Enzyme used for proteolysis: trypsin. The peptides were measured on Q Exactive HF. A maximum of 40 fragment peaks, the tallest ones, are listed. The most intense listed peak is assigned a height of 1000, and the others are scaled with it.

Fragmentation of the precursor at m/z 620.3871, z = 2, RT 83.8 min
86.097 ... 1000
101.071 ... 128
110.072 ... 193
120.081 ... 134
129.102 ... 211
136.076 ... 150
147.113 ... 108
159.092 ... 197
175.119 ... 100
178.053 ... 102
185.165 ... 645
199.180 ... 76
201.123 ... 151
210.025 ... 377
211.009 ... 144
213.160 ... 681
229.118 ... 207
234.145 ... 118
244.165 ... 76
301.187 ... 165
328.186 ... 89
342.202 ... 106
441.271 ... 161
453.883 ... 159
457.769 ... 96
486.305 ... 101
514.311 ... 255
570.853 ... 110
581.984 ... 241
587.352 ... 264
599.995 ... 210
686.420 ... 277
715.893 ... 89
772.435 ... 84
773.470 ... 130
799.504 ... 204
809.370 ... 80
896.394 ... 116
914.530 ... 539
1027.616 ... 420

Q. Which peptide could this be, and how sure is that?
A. VLIDLVTGKGPK
Conf.: confident

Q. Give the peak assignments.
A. imm L/I at 86.097 | y1-H2O+ at 129.102 | y1+ at 147.113 | a2+ at 185.165 | int(VT) at 201.123 | b2+ at 213.160 | int(ID) at 229.118 | y2+ at 244.165 | y3+ at 301.187 | int(DLV) at 328.186 | int(LID) at 342.202 | b4+ at 441.271 | y9++ at 457.769 | y5+ at 486.305 | y10++ at 514.311 | y11++ at 570.853 | y6+ at 587.352 | y7+ at 686.420 | y8+ at 799.504 | y9+ at 914.530 | y10+ at 1027.616

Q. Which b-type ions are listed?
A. b2 and b4.

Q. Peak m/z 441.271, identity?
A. That's b4+ at m/z 441.271, in other words the first 4 residues (VLID), charge 1+.

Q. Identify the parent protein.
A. Caspase recruitment domain-containing protein 18 (CARD18, P57730), residues 56 to 67.